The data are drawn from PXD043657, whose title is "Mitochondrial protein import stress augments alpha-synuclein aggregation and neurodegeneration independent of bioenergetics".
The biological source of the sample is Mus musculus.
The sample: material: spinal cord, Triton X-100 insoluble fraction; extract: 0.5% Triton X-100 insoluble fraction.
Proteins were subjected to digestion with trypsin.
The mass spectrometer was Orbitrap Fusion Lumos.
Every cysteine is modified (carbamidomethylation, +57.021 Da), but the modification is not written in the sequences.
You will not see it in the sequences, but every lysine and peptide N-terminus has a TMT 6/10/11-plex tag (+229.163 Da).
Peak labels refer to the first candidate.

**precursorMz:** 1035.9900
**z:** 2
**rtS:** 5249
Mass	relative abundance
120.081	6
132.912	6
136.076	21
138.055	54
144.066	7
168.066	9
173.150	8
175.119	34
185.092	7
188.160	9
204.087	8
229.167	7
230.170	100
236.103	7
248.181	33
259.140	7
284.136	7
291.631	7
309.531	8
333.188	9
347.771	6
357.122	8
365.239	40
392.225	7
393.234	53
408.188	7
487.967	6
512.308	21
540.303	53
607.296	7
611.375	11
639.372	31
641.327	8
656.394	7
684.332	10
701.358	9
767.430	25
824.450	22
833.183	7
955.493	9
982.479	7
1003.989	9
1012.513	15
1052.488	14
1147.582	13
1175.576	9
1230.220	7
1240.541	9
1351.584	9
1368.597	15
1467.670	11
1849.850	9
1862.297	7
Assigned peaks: 175.119 [y1 +R] | 393.234 [b1 +Y] | 540.303 [b2 +F] | 639.372 [b3 +V] | 767.430 [b4 +Q] | 824.450 [b5 +G] | 955.493 [b6 +M] | 1012.513 [b7 +G] | 1175.576 [b8 +Y] | 259.140 [y2-NH3] | 1052.488 [y10-CH4SO] | 1240.541 [y12-CH4SO] | 1368.597 [y13-CH4SO] | 1467.670 [y14-CH4SO] | 365.239 [a1] | 512.308 [a2] | 611.375 [a3] | 1147.582 [a8] | 1003.989 [p-CH4SO++] | 185.092 [PS internal] | 120.081 [F immonium] | 136.076 [Y immonium] | 230.170 [intact tag]
First choice: YFVQGMGYM[Oxidation]PSASMTR
Match confidence: 65%
Competing matches: YFVQGMGYMPSASM[Oxidation]TR [35%]
Localization is not certain.
From protein: Protein NDRG1 (Ndrg1, Q62433)
Location: 307-322